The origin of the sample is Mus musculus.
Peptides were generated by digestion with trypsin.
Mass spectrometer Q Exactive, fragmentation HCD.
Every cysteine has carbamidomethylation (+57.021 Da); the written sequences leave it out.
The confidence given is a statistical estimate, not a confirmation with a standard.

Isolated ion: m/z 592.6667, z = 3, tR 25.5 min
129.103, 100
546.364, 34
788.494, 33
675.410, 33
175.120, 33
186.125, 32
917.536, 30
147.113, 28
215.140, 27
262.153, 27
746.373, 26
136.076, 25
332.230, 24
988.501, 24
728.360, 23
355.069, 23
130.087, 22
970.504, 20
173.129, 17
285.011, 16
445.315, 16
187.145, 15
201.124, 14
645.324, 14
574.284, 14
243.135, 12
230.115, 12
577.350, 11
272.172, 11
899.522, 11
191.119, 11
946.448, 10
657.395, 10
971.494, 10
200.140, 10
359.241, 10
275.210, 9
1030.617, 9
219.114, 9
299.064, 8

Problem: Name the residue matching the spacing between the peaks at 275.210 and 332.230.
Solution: Delta = 57.020; match: glycine (G) (residue mass 57.021).

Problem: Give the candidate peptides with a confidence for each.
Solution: KTQSEATLEIETLGKK (99%)

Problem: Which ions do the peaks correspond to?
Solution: 147.113 (y1+), 275.210 (y2+), 332.230 (y3+), 445.315 (y4+), 546.364 (y5+), 675.410 (y6+), 788.494 (y7+), 917.536 (y8+), 1030.617 (y9+), 574.284 (b5+), 645.324 (b6+), 746.373 (b7+), 988.501 (b9+), 129.103 (y1-H2O+), 130.087 (y1-NH3+), 657.395 (y6-H2O+), 899.522 (y8-H2O+), 728.360 (b7-H2O+), 186.125 (internal-GK), 187.145 (internal-TL-CO), 215.140 (internal-TL), 230.115 (internal-TQ), 243.135 (internal-LE)

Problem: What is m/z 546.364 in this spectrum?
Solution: m/z 546.364 is labelled y5+, which refers to the last 5 residues (TLGKK), charge 1+.

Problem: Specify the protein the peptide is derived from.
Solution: LINE-1 retrotransposable element ORF1 protein (O08905), residues 133 to 148 (other genes whose proteins hold it: 8).

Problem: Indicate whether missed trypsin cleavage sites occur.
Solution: The enzyme failed to cut after K1 and K15, giving a count of 2.